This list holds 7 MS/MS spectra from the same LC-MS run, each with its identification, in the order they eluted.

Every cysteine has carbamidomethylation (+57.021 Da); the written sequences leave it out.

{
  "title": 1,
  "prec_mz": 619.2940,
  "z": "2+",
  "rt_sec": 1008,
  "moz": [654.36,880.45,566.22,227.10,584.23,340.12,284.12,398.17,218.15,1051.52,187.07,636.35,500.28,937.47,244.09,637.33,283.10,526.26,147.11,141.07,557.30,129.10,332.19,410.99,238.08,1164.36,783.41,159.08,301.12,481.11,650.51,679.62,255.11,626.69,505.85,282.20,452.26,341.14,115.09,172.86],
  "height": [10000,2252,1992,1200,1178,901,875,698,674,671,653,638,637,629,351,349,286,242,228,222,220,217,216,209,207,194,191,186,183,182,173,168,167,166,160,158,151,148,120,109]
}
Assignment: GEGGGPEPGPANAK, 0.99
Intensity explained: 86%
Peak labels: {"147.11": "y(1)+", "218.15": "y(2)+", "332.19": "y(3)+", "500.28": "y(5)+", "557.30": "y(6)+", "654.36": "y(7)+", "783.41": "y(8)+", "880.45": "y(9)+", "937.47": "y(10)+", "1051.52": "y(12)+", "526.26": "y(12)++", "187.07": "b(2)+", "244.09": "b(3)+", "301.12": "b(4)+", "584.23": "b(7)+", "129.10": "y(1)-H2O+", "637.33": "y(7)-NH3+", "283.10": "b(4)-H2O+", "340.12": "b(5)-H2O+", "566.22": "b(7)-H2O+", "159.08": "a(2)+", "227.10": "int. PE", "284.12": "int. GPE"}

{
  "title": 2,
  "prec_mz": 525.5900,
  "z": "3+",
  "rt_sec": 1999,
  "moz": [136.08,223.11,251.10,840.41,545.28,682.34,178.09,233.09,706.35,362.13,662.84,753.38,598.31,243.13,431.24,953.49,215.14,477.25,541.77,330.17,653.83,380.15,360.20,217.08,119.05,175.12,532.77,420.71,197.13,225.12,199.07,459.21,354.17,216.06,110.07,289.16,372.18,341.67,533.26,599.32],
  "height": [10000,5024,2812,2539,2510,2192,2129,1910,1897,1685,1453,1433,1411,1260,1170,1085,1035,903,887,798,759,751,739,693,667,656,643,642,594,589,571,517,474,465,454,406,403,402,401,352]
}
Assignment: YSELELSAHNAANR, 0.99
Intensity explained: 92%
Peak labels: {"175.12": "y(1)+", "289.16": "y(2)+", "360.20": "y(3)+", "431.24": "y(4)+", "545.28": "y(5)+", "682.34": "y(6)+", "341.67": "y(6)++", "753.38": "y(7)+", "840.41": "y(8)+", "420.71": "y(8)++", "953.49": "y(9)+", "477.25": "y(9)++", "541.77": "y(10)++", "598.31": "y(11)++", "662.84": "y(12)++", "706.35": "y(13)++", "251.10": "b(2)+", "380.15": "b(3)+", "532.77": "y(10)-H2O++", "533.26": "y(10)-NH3++", "653.83": "y(12)-H2O++", "233.09": "b(2)-H2O+", "362.13": "b(3)-H2O+", "223.11": "a(2)+", "199.07": "int. SE-H2O", "215.14": "int. EL-CO", "217.08": "int. SE", "225.12": "int. EL-H2O", "243.13": "int. EL", "330.17": "int. SEL", "354.17": "int. ELE-H2O", "372.18": "int. ELE", "459.21": "int. SELE", "110.07": "Imm-H", "136.08": "Imm-Y"}

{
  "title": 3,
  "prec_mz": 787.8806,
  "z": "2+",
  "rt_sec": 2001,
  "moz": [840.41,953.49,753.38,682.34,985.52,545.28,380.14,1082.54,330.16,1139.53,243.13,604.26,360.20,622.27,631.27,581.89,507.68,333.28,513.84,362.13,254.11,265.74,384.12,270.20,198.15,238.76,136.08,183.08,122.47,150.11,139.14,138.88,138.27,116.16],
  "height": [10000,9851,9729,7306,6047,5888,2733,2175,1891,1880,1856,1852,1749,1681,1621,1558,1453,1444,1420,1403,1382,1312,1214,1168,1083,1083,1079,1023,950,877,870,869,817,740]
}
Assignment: YSELELSAHNAANR, 0.99
Intensity explained: 67%
Peak labels: {"360.20": "y(3)+", "545.28": "y(5)+", "682.34": "y(6)+", "753.38": "y(7)+", "840.41": "y(8)+", "953.49": "y(9)+", "1082.54": "y(10)+", "380.14": "b(3)+", "622.27": "b(5)+", "362.13": "b(3)-H2O+", "604.26": "b(5)-H2O+", "243.13": "int. EL", "330.16": "int. SEL", "136.08": "Imm-Y"}

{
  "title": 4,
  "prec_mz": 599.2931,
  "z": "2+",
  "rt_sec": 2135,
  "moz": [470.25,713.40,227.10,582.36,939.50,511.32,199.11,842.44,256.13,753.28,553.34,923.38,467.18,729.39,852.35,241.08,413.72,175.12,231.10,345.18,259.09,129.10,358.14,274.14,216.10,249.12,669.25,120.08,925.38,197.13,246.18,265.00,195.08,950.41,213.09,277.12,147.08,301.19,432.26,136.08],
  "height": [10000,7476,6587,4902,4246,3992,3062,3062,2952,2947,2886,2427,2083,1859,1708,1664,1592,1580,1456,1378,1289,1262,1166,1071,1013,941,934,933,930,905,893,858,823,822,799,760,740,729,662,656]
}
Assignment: Q(+0.98)EPEMAPLGPK, 0.99
Intensity explained: 62%
Peak labels: {"301.19": "y(3)+", "511.32": "y(5)+", "582.36": "y(6)+", "713.40": "y(7)+", "842.44": "y(8)+", "939.50": "y(9)+", "470.25": "y(9)++", "259.09": "b(2)+", "129.10": "y(1)-H2O+", "241.08": "b(2)-H2O+", "467.18": "b(4)-H2O+", "231.10": "a(2)+", "199.11": "int. EP-CO", "227.10": "int. EP", "358.14": "int. PEM"}

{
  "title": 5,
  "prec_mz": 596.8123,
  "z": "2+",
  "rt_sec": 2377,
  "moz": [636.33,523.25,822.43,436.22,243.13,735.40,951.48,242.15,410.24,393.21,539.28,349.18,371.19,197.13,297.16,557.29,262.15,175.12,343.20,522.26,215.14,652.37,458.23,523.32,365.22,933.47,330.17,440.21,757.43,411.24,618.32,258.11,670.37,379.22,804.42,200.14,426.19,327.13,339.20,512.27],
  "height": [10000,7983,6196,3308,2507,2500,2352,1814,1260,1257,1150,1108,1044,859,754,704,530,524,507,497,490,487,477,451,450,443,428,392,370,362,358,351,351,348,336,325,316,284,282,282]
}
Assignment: GALESVLSSSSR, 0.99
Intensity explained: 84%
Peak labels: {"175.12": "y(1)+", "262.15": "y(2)+", "349.18": "y(3)+", "436.22": "y(4)+", "523.25": "y(5)+", "636.33": "y(6)+", "735.40": "y(7)+", "822.43": "y(8)+", "951.48": "y(9)+", "242.15": "b(3)+", "371.19": "b(4)+", "458.23": "b(5)+", "557.29": "b(6)+", "670.37": "b(7)+", "618.32": "y(6)-H2O+", "804.42": "y(8)-H2O+", "933.47": "y(9)-H2O+", "440.21": "b(5)-H2O+", "539.28": "b(6)-H2O+", "652.37": "b(7)-H2O+", "343.20": "a(4)+", "215.14": "int. LE-CO", "243.13": "int. LE", "330.17": "int. LES"}

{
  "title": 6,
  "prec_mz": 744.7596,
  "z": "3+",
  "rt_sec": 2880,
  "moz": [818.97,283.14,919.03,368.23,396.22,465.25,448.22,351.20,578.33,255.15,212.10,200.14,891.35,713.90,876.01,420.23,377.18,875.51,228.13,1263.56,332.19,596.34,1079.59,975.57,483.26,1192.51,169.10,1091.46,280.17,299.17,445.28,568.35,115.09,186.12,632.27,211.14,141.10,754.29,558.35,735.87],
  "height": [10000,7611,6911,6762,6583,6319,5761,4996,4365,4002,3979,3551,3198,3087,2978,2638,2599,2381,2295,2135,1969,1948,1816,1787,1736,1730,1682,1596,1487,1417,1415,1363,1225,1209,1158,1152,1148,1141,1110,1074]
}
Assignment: GGPALSLPLPLHAAHNQLLNAK, 0.90
Intensity explained: 73%
Peak labels: {"332.19": "y(3)+", "445.28": "y(4)+", "1079.59": "y(10)+", "713.90": "y(13)++", "818.97": "y(15)++", "875.51": "y(16)++", "919.03": "y(17)++", "975.57": "y(18)++", "212.10": "b(3)+", "283.14": "b(4)+", "396.22": "b(5)+", "483.26": "b(6)+", "596.34": "b(7)+", "200.14": "y(2)-H2O+", "465.25": "b(6)-H2O+", "578.33": "b(7)-H2O+", "255.15": "a(4)+", "368.23": "a(5)+", "568.35": "a(7)+", "141.10": "int. PA-CO", "169.10": "int. PA", "211.14": "int. LP", "228.13": "int. LN", "299.17": "int. LNA", "876.01": "y(16)++ isotope"}

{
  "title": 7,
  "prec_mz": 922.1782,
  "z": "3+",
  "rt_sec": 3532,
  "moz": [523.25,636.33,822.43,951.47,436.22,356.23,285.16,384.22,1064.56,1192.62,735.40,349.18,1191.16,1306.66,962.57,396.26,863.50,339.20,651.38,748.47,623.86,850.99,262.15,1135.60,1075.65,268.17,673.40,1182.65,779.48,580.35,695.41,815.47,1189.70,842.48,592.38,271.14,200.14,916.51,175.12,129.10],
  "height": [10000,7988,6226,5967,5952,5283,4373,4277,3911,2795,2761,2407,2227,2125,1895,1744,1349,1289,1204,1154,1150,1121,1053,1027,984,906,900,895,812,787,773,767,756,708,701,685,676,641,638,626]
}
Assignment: LGNVPVAKPVGVDVINGALESVLSSSSR, 0.99
Intensity explained: 90%
Peak labels: {"175.12": "y(1)+", "262.15": "y(2)+", "349.18": "y(3)+", "436.22": "y(4)+", "523.25": "y(5)+", "636.33": "y(6)+", "735.40": "y(7)+", "822.43": "y(8)+", "951.47": "y(9)+", "1064.56": "y(10)+", "1135.60": "y(11)+", "1192.62": "y(12)+", "1306.66": "y(13)+", "1191.16": "y(24)++", "285.16": "b(3)+", "384.22": "b(4)+", "580.35": "b(6)+", "651.38": "b(7)+", "779.48": "b(8)+", "623.86": "b(13)++", "673.40": "b(14)++", "815.47": "b(17)++", "850.99": "b(18)++", "1182.65": "y(24)-NH3++", "842.48": "b(18)-NH3++", "356.23": "a(4)+", "916.51": "precursor-NH3+++", "200.14": "int. AK", "268.17": "int. PVA", "271.14": "int. GNV", "396.26": "int. PVAK", "592.38": "int. PVAKPV"}

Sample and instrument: Material from Homo sapiens was analysed. Fragmentation was carried out by HCD.